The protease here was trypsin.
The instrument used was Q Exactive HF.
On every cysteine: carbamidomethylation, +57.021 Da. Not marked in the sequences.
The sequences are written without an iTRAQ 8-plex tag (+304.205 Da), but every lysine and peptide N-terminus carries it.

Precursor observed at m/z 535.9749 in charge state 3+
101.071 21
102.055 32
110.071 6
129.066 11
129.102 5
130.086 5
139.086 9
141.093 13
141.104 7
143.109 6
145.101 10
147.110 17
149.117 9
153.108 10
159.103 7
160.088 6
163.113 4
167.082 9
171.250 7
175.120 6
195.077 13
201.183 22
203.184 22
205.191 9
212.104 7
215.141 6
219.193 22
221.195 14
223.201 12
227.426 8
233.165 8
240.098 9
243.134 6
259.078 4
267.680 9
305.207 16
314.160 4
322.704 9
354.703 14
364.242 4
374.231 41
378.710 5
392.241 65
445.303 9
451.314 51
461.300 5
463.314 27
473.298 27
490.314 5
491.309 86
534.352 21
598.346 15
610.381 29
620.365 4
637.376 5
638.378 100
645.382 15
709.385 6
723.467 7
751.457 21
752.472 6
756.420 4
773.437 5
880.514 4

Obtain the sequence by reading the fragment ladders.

The neutral mass is 1604.903 Da for the 3+ precursor at m/z 535.9749.

b ladder, starting at 1.007 for a proton, read from the N-terminus:
b1 392.241: +391.234 = S with the terminal +304.21
b2 491.309: +99.068 = V
b3 638.378: +147.069 = F
b4 751.457: +113.079 = L/I
b5 880.514: +129.057 = E
The last b ion falls 707.39 short of MH+ minus water, which corresponds to an unresolved gap

Combined: SVFLE[707.39 Da]. These steps give only the mass of each gap. Read L as L or I.

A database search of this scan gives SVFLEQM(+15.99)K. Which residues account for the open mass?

- QM(+15.99)K(+304.21): calculated 707.394, observed 707.39
The whole peptide comes to 1604.906 Da, against 1604.903 measured.

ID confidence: 99%
Peak labels: 638.38 = b3, 491.31 = b2, 392.24 = b1, 451.31 = y1, 102.06 = Imm-E, 610.38 = a3, 473.30 = b2-H2O, 463.31 = a2, 751.46 = b4, 101.07 = Imm-Q, 534.35 = y2-CH4SO, 305.21 = whole tag, 598.35 = y2, 723.47 = a4, 243.13 = internal LE, 709.39 = y3-NH3, 880.51 = b5, 620.37 = b3-H2O, 364.24 = a1